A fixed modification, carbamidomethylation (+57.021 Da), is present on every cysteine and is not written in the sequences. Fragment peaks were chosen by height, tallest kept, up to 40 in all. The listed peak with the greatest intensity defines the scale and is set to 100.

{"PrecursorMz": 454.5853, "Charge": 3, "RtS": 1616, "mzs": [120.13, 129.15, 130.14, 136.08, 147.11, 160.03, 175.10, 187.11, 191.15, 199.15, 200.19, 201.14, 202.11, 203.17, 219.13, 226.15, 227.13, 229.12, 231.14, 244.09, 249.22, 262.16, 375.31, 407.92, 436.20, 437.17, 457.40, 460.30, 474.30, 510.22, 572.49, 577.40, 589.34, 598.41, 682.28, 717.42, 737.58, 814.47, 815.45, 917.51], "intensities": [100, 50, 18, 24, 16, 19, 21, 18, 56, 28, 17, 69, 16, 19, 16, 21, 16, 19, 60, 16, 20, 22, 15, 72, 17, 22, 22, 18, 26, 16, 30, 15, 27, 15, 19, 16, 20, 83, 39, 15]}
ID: AFTEVPKDVTVR
Confidence in the match: 0.99
Calculated monoisotopic mass: 1360.7351 Da | Precursor error: -0.7 ppm | Backbone bonds with an ion: 8 of 11 | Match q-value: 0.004 | From protein: V-set and transmembrane domain-containing protein 2B (VSTM2B, A6NLU5) | Residues: 29-40 | Observed mass: 1360.734 Da | Cleavage: one end was not made by the enzyme
Labelled peaks: 120.13: imm F | 814.47: y7 | 407.92: y7(2+) | 201.14: b2-H2O | 191.15: a2 | 815.45: y7 isotope | 572.49: y10(2+) | 589.34: y5 | 474.30: y4 | 457.40: y8(2+) | 175.10: y1 | 717.42: y6 | 219.13: b2 | 375.31: y3

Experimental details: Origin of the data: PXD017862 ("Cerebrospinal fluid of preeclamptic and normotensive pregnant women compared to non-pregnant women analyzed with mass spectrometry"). Sample from Homo sapiens. Sample details: material: cerebrospinal fluid; clinical group: non-pregnant. enzyme=trypsin. The instrument was Orbitrap Fusion Lumos, and the fragmentation method was HCD. Fragment tolerance: 0.5 m/z.